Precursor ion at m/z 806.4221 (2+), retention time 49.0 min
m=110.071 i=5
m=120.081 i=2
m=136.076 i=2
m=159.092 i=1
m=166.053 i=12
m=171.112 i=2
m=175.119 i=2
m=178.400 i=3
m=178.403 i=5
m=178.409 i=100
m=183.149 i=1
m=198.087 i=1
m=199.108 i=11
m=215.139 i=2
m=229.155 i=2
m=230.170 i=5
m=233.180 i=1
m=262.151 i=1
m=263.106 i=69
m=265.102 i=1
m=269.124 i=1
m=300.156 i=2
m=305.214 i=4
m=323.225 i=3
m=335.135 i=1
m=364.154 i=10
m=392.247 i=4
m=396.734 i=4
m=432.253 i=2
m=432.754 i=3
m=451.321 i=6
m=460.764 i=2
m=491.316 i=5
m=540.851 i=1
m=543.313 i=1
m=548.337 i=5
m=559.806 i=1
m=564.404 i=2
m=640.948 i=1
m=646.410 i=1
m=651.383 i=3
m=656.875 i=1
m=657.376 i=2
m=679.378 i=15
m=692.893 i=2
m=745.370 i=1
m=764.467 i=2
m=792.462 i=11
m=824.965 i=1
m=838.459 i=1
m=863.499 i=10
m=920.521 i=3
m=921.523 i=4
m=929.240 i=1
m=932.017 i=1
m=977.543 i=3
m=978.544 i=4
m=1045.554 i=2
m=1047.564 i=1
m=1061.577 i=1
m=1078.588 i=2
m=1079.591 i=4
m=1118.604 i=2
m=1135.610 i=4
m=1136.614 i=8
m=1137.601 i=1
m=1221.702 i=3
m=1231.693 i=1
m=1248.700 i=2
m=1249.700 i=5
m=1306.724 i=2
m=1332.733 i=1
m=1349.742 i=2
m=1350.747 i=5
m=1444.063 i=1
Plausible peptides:
- [+304.2071]-SVGMIAGGTGITPM[+15.9949], probability 99%
Chemical formula: C62[13C]7H119N15[15N]2O22S2
Theoretical neutral mass: 1610.8333 Da
Mass error: -2.2 ppm
Explained intensity: 44%
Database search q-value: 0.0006
Termini: one end was not made by the enzyme
Peak annotations:
263.106  y2
679.378  b4
166.053  y1
199.108  y2-CH4SO
792.462  b5
863.499  b6
364.154  y3
548.337  b3
491.316  b2
392.247  b1
1135.610  b10
305.214  tag ion
651.383  a4
977.543  b8
920.521  b7
764.467  a5
1078.588  b9
1248.700  b11
1349.742  b12
300.156  y3-CH4SO

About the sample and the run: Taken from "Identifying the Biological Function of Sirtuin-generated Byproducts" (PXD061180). Organism of origin: Homo sapiens. The sample: strain: HCT116; material: cell lysate; extract: soluble fraction after 48-58 °C heat gradient; multiplexed treatments: water control, O-acetyl-ADP-ribose, ADP-ribose, nicotinamide, NAD, AMP (1 mM each). Digestion: trypsin. Precursors were fragmented using HCD; instrument: Orbitrap Fusion Lumos.